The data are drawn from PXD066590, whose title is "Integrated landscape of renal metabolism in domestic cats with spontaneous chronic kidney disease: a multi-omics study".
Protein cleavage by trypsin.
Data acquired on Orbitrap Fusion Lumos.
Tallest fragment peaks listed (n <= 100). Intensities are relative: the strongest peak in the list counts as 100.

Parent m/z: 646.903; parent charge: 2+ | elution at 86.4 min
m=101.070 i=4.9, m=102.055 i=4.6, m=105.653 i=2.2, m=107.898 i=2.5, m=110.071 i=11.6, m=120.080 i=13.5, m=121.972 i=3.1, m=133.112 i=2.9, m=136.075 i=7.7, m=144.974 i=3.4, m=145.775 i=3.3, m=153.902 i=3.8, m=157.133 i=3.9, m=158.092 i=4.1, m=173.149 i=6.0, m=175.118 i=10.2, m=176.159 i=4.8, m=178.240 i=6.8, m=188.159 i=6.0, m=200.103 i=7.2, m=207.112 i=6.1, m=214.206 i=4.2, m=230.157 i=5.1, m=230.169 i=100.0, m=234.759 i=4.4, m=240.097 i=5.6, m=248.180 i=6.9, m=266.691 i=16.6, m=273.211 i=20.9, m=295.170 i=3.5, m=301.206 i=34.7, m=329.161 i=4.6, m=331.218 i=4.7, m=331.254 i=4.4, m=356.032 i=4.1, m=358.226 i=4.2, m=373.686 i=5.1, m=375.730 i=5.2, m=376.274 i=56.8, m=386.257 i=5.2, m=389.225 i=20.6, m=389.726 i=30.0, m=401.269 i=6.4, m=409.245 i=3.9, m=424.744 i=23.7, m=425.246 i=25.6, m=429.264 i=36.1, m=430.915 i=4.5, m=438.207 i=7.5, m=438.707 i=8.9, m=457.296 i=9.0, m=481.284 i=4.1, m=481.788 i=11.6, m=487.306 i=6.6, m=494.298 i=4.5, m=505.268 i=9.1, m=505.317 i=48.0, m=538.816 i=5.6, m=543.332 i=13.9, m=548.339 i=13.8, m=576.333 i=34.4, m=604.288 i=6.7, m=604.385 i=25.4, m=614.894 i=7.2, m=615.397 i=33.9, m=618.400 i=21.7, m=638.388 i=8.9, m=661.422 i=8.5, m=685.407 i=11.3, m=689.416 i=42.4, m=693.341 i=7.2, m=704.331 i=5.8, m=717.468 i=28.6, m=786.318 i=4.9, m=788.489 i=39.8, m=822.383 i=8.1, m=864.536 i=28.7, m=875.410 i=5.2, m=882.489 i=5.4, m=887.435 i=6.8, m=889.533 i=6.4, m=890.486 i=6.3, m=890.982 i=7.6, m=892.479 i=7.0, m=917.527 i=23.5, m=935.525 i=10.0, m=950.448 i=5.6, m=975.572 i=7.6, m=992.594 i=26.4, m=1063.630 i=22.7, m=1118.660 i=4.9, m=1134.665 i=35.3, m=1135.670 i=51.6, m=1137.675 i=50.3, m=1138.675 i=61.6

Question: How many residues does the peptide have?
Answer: A total of 7 residues.

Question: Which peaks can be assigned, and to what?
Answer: 101.070 (imm(Q)), 102.055 (imm(E)), 120.080 (imm(F)), 230.169 (intact tag), 273.211 (a1+), 301.206 (b1+), 376.274 (y1+), 401.269 (a2+), 429.264 (b2+), 487.306 (y2-H2O+), 505.317 (y2+), 548.339 (a3+), 576.333 (b3+), 604.385 (y3+), 638.388 (parent-NH3++), 661.422 (a4+), 689.416 (b4+), 717.468 (y4+), 788.489 (b5+), 864.536 (y5+), 889.533 (a6+), 917.527 (b6+), 975.572 (y6-NH3+), 992.594 (y6+)

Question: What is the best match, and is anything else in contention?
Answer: [TMT6plex]-AQFLVEK[TMT6plex] [0.99]

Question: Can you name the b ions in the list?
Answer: b1, b2, b3, b4, b5 and b6.